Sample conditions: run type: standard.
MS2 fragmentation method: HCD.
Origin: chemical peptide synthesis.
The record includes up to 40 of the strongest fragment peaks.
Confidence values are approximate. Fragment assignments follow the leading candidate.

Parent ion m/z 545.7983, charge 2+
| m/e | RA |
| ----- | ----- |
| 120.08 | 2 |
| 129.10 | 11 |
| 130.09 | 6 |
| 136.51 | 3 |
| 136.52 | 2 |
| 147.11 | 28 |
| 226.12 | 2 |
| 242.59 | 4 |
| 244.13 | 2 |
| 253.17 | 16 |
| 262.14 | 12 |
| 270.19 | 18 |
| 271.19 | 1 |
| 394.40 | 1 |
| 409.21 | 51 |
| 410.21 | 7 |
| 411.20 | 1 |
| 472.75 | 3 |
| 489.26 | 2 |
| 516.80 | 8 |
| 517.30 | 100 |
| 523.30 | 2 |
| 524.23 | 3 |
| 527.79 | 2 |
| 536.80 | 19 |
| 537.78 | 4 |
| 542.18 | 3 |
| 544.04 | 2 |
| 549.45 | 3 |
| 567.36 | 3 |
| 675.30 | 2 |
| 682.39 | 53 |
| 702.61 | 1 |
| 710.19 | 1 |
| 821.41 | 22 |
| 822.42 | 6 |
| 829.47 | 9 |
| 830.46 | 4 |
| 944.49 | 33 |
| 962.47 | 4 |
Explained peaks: {"y1 +K": 147.11, "y2 +D": 262.14, "y3 +F": 409.21, "y4 +D": 524.23, "y7 +PSL": 821.41, "y7(2+)": 411.20, "y8(2+) +R": 489.26, "b2 +LR": 270.19, "b5 +PSL": 567.36, "b6 +D": 682.39, "b8 +FD": 944.49, "b8(2+)": 472.75, "y1-H2O": 129.10, "y1-NH3": 130.09, "y2-H2O": 244.13, "b2-NH3": 253.17, "p-H2O(2+)": 536.80, "PSLDFD internal": 675.30, "immonium F": 120.08}
Rank 1: LRPSLDFDK (confidence 0.99)
Chemical formula: C49H79N13O15
Calculated mass: 1089.5819 Da
Precursor error: +0.2 ppm
Matched intensity: 63%
Order not shown by the fragments: P3-L5